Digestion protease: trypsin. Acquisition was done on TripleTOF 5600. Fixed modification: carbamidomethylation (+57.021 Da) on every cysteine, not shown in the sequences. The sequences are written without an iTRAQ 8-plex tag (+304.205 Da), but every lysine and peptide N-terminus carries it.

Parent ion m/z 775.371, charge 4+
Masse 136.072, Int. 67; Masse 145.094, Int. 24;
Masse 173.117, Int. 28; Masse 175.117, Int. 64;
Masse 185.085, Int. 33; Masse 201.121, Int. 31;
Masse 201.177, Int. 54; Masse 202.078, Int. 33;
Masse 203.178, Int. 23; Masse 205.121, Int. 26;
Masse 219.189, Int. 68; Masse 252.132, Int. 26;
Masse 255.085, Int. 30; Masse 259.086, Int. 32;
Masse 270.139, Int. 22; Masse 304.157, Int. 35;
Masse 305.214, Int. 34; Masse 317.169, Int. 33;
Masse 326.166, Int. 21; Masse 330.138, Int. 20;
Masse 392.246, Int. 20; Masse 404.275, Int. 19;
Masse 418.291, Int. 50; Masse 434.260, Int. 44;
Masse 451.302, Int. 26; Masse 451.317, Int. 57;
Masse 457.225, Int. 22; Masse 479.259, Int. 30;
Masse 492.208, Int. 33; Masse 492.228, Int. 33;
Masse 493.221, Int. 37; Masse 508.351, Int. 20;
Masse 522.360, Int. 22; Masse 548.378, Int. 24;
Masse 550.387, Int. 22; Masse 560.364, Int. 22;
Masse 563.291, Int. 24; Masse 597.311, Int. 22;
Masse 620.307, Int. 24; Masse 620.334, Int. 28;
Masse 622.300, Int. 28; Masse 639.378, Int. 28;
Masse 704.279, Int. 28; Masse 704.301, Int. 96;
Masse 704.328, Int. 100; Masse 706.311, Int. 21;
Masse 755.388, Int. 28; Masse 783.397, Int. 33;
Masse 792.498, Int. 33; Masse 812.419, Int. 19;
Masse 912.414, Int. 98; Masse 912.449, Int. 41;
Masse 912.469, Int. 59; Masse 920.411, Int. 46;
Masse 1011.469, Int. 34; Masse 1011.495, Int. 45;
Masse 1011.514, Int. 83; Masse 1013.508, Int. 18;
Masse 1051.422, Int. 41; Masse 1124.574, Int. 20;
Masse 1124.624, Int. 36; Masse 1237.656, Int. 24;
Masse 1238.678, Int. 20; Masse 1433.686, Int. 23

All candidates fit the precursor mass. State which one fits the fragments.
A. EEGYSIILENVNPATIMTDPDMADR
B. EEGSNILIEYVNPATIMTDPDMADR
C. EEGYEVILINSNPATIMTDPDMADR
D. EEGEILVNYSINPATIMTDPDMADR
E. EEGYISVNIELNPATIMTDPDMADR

(C)
The counts of b and y ions that match are 8 for A, 7 for B, 12 for C, 7 for D and 8 for E.

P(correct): 0.99
Identified fragments:
| m/z | ion |
|---|---|
| 175.117 | y(1) |
| 305.214 | whole tag |
| 434.260 | b(1) |
| 492.228 | y(4) |
| 563.291 | b(2) |
| 620.307 | b(3) |
| 704.301 | y(6) |
| 755.388 | a(4) |
| 783.397 | b(4) |
| 912.414 | b(5) |
| 1011.495 | b(6) |
| 1051.422 | y(9) |
| 1124.574 | b(7) |
| 1237.656 | b(8) |